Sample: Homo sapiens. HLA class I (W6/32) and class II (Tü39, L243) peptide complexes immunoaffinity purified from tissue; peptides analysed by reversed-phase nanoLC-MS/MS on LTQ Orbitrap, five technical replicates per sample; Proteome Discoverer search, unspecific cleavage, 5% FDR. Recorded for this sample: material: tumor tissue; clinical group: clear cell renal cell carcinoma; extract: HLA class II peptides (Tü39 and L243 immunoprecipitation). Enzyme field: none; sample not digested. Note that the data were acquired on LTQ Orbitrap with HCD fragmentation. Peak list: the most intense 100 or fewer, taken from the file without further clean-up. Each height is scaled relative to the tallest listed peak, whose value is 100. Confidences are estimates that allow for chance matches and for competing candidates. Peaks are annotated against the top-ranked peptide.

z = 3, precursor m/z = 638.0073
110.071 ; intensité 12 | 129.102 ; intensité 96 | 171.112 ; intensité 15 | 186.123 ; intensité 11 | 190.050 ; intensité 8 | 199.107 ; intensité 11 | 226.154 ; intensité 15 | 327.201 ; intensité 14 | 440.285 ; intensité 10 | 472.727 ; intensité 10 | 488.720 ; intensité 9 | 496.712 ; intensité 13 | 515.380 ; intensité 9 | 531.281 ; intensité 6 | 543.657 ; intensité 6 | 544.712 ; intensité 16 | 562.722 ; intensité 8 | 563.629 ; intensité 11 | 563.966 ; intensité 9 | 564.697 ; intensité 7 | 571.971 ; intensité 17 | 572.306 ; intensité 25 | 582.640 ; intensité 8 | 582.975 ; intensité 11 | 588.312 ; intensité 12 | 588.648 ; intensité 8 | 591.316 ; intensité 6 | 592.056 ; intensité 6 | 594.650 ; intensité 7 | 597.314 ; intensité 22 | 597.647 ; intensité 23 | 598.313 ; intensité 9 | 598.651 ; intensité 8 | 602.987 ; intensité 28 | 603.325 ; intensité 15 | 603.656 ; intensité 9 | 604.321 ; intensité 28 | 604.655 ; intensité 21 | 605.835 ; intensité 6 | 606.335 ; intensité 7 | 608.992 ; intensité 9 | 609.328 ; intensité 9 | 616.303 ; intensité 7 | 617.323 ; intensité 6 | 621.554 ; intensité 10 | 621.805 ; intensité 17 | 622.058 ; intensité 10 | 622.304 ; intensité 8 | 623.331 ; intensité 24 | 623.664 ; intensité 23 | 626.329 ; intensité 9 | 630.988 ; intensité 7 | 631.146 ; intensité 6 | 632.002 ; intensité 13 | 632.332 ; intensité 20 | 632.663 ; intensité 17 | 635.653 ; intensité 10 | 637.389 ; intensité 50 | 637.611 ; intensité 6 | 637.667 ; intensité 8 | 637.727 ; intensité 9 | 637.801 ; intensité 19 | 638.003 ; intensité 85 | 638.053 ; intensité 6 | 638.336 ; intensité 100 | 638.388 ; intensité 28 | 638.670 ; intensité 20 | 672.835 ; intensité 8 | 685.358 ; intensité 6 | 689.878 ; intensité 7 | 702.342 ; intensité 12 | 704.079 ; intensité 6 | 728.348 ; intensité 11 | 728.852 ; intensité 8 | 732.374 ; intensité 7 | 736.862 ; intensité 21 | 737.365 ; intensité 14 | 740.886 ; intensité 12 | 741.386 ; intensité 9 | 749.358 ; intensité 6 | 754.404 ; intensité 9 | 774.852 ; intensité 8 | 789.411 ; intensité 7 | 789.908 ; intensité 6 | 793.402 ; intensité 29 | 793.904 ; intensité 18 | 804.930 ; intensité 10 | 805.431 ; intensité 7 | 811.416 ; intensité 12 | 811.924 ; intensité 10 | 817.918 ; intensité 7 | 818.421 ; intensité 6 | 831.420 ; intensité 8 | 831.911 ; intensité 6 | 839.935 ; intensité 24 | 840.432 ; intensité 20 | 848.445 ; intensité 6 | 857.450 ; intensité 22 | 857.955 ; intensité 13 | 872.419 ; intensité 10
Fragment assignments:
702.342 y7
672.835 y12++
736.862 y13++ +Q
793.402 y14++ +I
857.450 y15++ +K
571.971 y15+++
604.321 y16+++ +P
199.107 b2 +TP
327.201 b3 +K
440.285 b4 +I
605.835 b10++
689.878 b12++ +PA
754.404 b13++ +E
811.416 b14++ +N
839.935 b15++ +G
728.348 y13-NH3++
848.445 y15-H2O++
597.314 b10-NH3++
831.420 b15-NH3++
171.112 a2
632.002 parent-H2O+++
632.332 parent-NH3+++
638.003 parent+++
110.071 immonium H
572.306 y15+++ 13C
604.655 y16+++ 13C
606.335 b10++ 13C
632.663 parent-NH3+++ 13C
638.336 parent+++ 13C
638.670 parent+++ 13C2
728.852 y13-NH3++ 13C
737.365 y13++ 13C
793.904 y14++ 13C
811.924 b14++ 13C
840.432 b15++ 13C
857.955 y15++ 13C
Peptide: TPKIQVYSRHPAENGKS
Confidence in the match: 0.99
Modifications: none
Formula: C83H134N26O26
Precursor error: +2.0 ppm
Matched intensity: 47%
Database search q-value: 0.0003
Species: Homo sapiens
Precursor neutral mass: 1911.000 Da
Stretches of unproven order: V6-H10, P11-A12, K16-S17